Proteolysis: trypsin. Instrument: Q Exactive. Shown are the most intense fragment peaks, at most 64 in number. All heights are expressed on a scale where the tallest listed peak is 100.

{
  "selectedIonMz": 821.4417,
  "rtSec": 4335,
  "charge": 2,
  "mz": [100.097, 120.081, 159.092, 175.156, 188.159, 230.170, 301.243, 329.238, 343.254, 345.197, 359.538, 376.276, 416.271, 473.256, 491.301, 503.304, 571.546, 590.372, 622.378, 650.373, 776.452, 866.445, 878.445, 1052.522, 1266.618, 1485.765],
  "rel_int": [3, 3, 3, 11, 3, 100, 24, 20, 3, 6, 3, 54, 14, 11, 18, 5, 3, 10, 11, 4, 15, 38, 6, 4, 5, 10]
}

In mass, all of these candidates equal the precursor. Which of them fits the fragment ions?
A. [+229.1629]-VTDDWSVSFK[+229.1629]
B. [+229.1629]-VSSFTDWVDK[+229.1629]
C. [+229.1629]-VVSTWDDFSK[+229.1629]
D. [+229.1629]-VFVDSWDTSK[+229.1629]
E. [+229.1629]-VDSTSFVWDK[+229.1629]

Candidate B.

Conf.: high, 99%
Peaks accounted for:
Imm-F: 120.08
Imm-W: 159.09
whole tag: 230.17
a1: 301.24
b1: 329.24
y1: 376.28
b2: 416.27
y2: 491.30
b3: 503.30
y3: 590.37
a4: 622.38
b4: 650.37
y4: 776.45
b6: 866.45
b7: 1052.52
b9: 1266.62